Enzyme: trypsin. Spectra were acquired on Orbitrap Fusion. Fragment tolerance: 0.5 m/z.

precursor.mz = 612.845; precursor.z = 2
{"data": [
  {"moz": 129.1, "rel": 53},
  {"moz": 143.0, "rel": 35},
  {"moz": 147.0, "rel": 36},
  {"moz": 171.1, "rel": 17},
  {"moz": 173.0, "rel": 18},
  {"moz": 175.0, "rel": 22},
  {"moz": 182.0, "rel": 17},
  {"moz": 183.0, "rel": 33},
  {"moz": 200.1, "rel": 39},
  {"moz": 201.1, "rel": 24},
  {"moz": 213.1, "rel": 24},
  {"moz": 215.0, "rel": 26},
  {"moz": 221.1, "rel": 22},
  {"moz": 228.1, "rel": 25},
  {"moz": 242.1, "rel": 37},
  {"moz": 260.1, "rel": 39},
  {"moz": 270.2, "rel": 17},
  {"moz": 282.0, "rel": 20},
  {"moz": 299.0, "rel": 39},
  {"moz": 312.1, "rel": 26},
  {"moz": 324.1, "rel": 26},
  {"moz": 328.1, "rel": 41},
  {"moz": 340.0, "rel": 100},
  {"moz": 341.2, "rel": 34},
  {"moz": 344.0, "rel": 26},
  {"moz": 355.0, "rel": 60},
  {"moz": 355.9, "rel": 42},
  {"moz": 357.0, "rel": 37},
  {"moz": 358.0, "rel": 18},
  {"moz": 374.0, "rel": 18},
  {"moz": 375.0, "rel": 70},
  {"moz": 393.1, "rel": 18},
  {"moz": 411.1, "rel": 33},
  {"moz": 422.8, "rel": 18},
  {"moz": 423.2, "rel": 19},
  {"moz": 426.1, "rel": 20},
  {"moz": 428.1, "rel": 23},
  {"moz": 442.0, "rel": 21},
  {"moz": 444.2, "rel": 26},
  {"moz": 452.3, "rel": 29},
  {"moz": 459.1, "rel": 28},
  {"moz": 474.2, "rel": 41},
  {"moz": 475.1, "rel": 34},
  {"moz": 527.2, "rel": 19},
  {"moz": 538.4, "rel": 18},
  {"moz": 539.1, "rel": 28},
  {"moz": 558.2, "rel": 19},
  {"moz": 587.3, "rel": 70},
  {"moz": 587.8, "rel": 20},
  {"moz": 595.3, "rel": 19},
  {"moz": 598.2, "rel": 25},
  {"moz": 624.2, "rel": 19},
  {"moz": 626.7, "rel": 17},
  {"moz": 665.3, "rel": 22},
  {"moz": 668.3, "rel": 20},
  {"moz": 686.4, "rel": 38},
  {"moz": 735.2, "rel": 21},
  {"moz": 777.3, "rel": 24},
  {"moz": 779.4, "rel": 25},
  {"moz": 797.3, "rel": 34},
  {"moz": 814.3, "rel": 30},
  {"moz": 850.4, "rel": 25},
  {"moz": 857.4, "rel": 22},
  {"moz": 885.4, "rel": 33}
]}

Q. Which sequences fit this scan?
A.
- [Gln->pyro-Glu]-QEVAQVLVDLK: 99%

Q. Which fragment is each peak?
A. y1 +K at 147.0 | y2 +L at 260.1 | y3 +D at 375.0 | y4 +V at 474.2 | y5 +L at 587.3 | y6 +V at 686.4 | y7 +Q at 814.3 | y8 +A at 885.4 | b3 +[Gln->pyro-Glu]-QEV at 340.0 | b4 +A at 411.1 | b5 +Q at 539.1 | b8 +VLV at 850.4 | y1-H2O at 129.1 | y2-H2O at 242.1 | b4-H2O at 393.1 | a2 at 213.1 | a3 at 312.1